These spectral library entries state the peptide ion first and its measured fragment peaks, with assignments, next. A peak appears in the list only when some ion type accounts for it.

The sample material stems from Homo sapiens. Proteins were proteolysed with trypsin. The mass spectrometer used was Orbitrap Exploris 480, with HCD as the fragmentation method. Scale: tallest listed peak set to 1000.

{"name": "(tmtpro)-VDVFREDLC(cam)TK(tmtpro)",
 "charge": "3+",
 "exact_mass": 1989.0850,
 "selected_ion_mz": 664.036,
 "peaks": [[120.081, 502, "Imm-F"], [305.214, 415, "whole tag"], [376.287, 231, "a1"], [404.283, 372, "b1"], [451.319, 460, "y1"], [519.310, 1000, "b2"], [552.367, 307, "y2"], [583.311, 764, "b7²⁺"], [618.378, 599, "b3"], [712.398, 399, "y3"], [736.397, 481, "y9²⁺"], [765.449, 235, "b4"], [825.482, 431, "y4"], [940.508, 136, "y5"], [1148.587, 240, "b7-NH3"], [1165.617, 252, "b7"]]}
Confidence: almost certain, 99%

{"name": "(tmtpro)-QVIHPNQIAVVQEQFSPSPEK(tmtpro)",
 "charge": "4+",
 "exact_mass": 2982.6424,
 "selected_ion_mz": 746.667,
 "peaks": [[110.071, 70, "Imm-H"], [120.081, 277, "Imm-F"], [157.097, 169, "int(SP-CO)"], [167.081, 47, "int(SP-H2O)"], [185.092, 163, "int(SP)"], [199.107, 56, "int(PE-CO)"], [212.103, 51, "int(PN)"], [227.102, 48, "int(PE)"], [228.134, 85, "int(VQ)"], [235.108, 30, "int(FS)"], [240.098, 101, "int(QE-H2O)"], [258.108, 110, "int(QE)"], [272.124, 29, "int(SPS)"], [305.214, 60, "whole tag"], [339.211, 448, "y3²⁺"], [340.162, 98, "int(PNQ)"], [368.156, 46, "int(QEQ-H2O)"], [382.727, 46, "y4²⁺"], [386.167, 35, "int(QEQ)"], [391.745, 53, "b4²⁺"], [431.253, 49, "y5²⁺"], [433.272, 65, "b1"], [451.319, 328, "y1"], [453.245, 43, "int(PNQI)"], [497.293, 105, "b6²⁺"], [524.282, 57, "int(PNQIA)"], [532.341, 106, "b2"], [561.322, 481, "b7²⁺"], [580.362, 197, "y2"], [617.864, 424, "b8²⁺"], [623.350, 47, "int(PNQIAV)"], [644.870, 58, "b9-NH3²⁺"], [645.425, 211, "b3"], [653.383, 1000, "b9²⁺"], [677.415, 556, "y3"], [694.404, 31, "b10-NH3²⁺"], [702.917, 766, "b10²⁺"], [752.451, 241, "b11²⁺"], [754.489, 73, "a4"], [764.446, 168, "y4"], [782.484, 381, "b4"], [816.481, 89, "b12²⁺"], [861.499, 324, "y5"], [881.002, 53, "b13²⁺"], [948.531, 68, "y6"], [1305.759, 33, "b9"]]}
Confidence: almost certain, 99%

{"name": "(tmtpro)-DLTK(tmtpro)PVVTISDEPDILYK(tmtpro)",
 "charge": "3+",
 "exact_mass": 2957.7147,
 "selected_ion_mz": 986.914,
 "peaks": [[169.133, 63, "int(PV-CO)"], [197.128, 76, "int(PV)"], [213.087, 310, "int(PD)"], [245.076, 62, "int(DE)"], [296.196, 85, "int(PVV)"], [305.214, 407, "whole tag"], [326.171, 242, "int(PDI)"], [420.241, 476, "b1"], [439.254, 68, "int(PDIL)"], [451.319, 1000, "y1"], [533.324, 161, "b2"], [533.841, 566, "b4²⁺"], [582.366, 71, "b5²⁺"], [614.383, 998, "y2"], [631.901, 521, "b6²⁺"], [634.372, 218, "b3"], [681.435, 439, "b7²⁺"], [722.954, 261, "b8-H2O²⁺"], [727.467, 646, "y3"], [731.959, 420, "b8²⁺"], [779.496, 92, "b9-H2O²⁺"], [788.501, 124, "b9²⁺"], [832.018, 83, "b10²⁺"], [840.550, 296, "y4"], [889.531, 294, "b11²⁺"], [954.051, 180, "b12²⁺"], [955.577, 97, "y5"], [1038.679, 94, "a4"], [1052.630, 557, "y6"], [1060.091, 120, "b14²⁺"], [1066.674, 277, "b4"], [1181.671, 106, "y7"], [1262.794, 100, "b6"], [1296.697, 62, "y8"], [1361.864, 94, "b7"], [1383.732, 140, "y9"]]}
Confidence: almost certain, 99%

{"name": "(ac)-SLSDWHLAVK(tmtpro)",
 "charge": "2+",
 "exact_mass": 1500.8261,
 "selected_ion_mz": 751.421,
 "peaks": [[110.071, 1000, "Imm-H"], [159.092, 332, "Imm-W"], [223.155, 107, "int(HL-CO)"], [225.123, 305, "b2-H2O"], [243.134, 148, "b2"], [251.150, 136, "int(HL)"], [296.151, 54, "int(WH-CO)"], [298.140, 110, "int(LSD-H2O)"], [305.214, 173, "whole tag"], [312.155, 111, "b3-H2O"], [316.150, 78, "int(LSD)"], [322.187, 56, "int(HLA)"], [324.145, 118, "int(WH)"], [330.166, 46, "b3"], [427.182, 187, "b4-H2O"], [436.288, 59, "y5²⁺"], [437.229, 56, "int(WHL)"], [439.172, 36, "int(DWH)"], [445.193, 137, "b4"], [451.320, 486, "y1"], [550.389, 232, "y2"], [603.277, 51, "a5"], [621.425, 462, "y3"], [631.272, 88, "b5"], [734.510, 290, "y4"], [740.336, 86, "a6"], [768.331, 240, "b6"], [871.571, 70, "y5"], [881.415, 111, "b7"], [952.450, 73, "b8"]]}
Confidence: almost certain, 99%

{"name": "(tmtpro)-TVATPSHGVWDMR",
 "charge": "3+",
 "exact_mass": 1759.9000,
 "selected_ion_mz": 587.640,
 "peaks": [[110.071, 1000, "Imm-H"], [112.087, 54, "Imm-R-NH3"], [155.081, 52, "int(AT-H2O)"], [158.092, 94, "y1-NH3"], [159.092, 128, "Imm-W"], [173.092, 53, "int(AT)"], [175.119, 390, "y1"], [185.092, 43, "int(PS)"], [195.088, 62, "int(HG)"], [270.145, 73, "int(ATP)"], [305.214, 363, "whole tag"], [306.159, 521, "y2"], [406.262, 168, "b1"], [450.711, 55, "y7²⁺"], [505.330, 187, "b2"], [548.373, 54, "a3"], [576.367, 223, "b3"], [607.266, 48, "y4"], [659.406, 59, "b4-H2O"], [677.419, 139, "b4"], [763.356, 265, "y6"], [900.413, 47, "y7"], [987.445, 59, "y8"], [1084.499, 108, "y9"]]}
Confidence: almost certain, 99%

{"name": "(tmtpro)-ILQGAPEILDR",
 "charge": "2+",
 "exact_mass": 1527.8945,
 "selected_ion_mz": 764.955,
 "peaks": [[112.087, 79, "Imm-R-NH3"], [158.092, 107, "y1-NH3"], [175.119, 1000, "y1"], [199.107, 51, "int(PE-CO)"], [227.102, 265, "int(PE)"], [242.150, 55, "int(LQ)"], [273.119, 80, "y2-NH3"], [290.146, 55, "y2"], [305.214, 276, "whole tag"], [340.186, 162, "int(PEI)"], [386.203, 53, "y3-NH3"], [390.303, 326, "a1"], [403.229, 74, "y3"], [418.298, 479, "b1"], [453.270, 54, "int(PEIL)"], [516.313, 256, "y4"], [531.382, 195, "b2"], [568.297, 101, "int(PEILD)"], [659.441, 123, "b3"], [716.462, 173, "b4"], [725.382, 92, "y6-NH3"], [742.408, 222, "y6"], [759.503, 69, "a5"], [787.499, 293, "b5"], [813.446, 68, "y7"], [870.467, 226, "y8"], [981.499, 83, "y9-NH3"], [998.525, 149, "y9"], [1013.594, 103, "b7"], [1111.609, 437, "y10"]]}
Confidence: almost certain, 99%